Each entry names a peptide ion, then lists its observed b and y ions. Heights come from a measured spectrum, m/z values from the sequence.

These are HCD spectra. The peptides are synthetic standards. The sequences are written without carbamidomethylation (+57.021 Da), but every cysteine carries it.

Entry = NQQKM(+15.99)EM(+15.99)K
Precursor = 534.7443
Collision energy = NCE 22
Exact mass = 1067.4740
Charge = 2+
ProductMz  I(rel)  label
147.113  34  y1
243.109  80  b2
294.148  92  y2
371.167  31  b3
477.723  61  y7^2
570.226  52  y4
698.321  57  y5
775.340  62  b6
826.380  100  y6
922.376  14  b7

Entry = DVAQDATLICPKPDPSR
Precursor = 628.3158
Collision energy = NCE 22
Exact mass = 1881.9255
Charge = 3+
ProductMz  I(rel)  label
175.119  1  y1
215.103  63  b2
286.140  26  b3
286.145  26  y5^2
359.204  21  y3
398.719  2  y7^2
414.198  10  b4
478.735  13  y8^2
529.225  7  b5
535.277  12  y9^2
571.283  3  y5
591.819  13  y10^2
600.262  5  b6
642.342  31  y11^2
677.861  37  y12^2
701.310  2  b7
735.375  100  y13^2
796.431  3  y7
799.404  47  y14^2
814.394  3  b8
834.922  93  y15^2
956.462  1  y8

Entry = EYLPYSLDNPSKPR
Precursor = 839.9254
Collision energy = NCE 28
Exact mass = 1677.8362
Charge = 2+
ProductMz  I(rel)  label
175.119  2  y1
272.172  12  y2
293.113  40  b2
400.267  1  y3
406.197  5  b3
503.250  2  b4
507.272  2  y9^2
584.352  10  y5
588.804  2  y10^2
637.330  100  y11^2
693.872  25  y12^2
698.394  15  y6
753.345  2  b6
775.404  1  y13^2
813.421  8  y7
926.505  7  y8
1013.537  15  y9
1273.654  54  y11
1279.584  1  b11
1386.738  1  y12

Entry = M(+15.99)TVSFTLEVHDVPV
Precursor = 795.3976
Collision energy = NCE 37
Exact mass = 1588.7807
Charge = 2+
ProductMz  I(rel)  label
215.139  100  y2
249.090  67  b2
314.207  3  y3
348.159  28  b3
435.191  4  b4
566.293  5  y5
665.362  3  y6
683.307  2  b6
794.404  8  y7
925.434  2  b8
1276.588  4  b11

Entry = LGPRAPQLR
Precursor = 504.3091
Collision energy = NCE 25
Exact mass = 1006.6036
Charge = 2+
ProductMz  I(rel)  label
171.113  8  b2
175.119  100  y1
360.711  13  b7^2
417.253  15  b8^2
419.256  12  y7^2
424.267  19  b4
447.767  13  y8^2
495.304  56  b5
513.314  21  y4
584.352  23  y5
720.415  34  b7
833.499  77  b8

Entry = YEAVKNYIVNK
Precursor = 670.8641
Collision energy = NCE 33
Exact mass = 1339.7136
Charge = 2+
ProductMz  I(rel)  label
147.113  67  y1
261.156  100  y2
293.113  94  b2
360.224  40  y3
364.150  83  b3
439.758  11  y7^2
463.219  11  b4
473.308  12  y4
524.811  21  y9^2
589.332  10  y10^2
636.372  9  y5
705.357  12  b6
750.414  35  y6
868.420  24  b7
878.509  39  y7
977.578  16  y8
981.504  16  b8
1048.615  19  y9

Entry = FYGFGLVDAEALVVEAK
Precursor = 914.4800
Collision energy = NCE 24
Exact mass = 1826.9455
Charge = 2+
ProductMz  I(rel)  label
147.113  9  y1
218.150  32  y2
311.139  24  b2
347.193  23  y3
368.160  41  b3
446.261  25  y4
515.229  15  b4
545.329  15  y5
572.250  8  b5
685.334  28  b6
729.451  17  y7
730.903  15  y14^2
759.414  27  y15^2
784.403  27  b7
840.946  9  y16^2
858.493  16  y8
899.430  10  b8
929.530  23  y9
1044.557  100  y10
1143.626  90  y11
1256.710  23  y12
1313.731  62  y13
1382.699  7  b13
1517.821  30  y15

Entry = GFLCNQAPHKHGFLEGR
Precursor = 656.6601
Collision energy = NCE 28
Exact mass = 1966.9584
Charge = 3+
ProductMz  I(rel)  label
175.119  7  y1
205.097  42  b2
232.140  21  y2
318.181  23  b3
408.212  12  y7^2
472.259  7  y8^2
540.789  20  y9^2
589.315  78  y10^2
621.336  9  y5
624.833  37  y11^2
678.357  25  y6
688.863  12  y12^2
745.884  57  y13^2
815.416  25  y7
825.900  100  y14^2
882.442  51  y15^2
1177.623  9  y10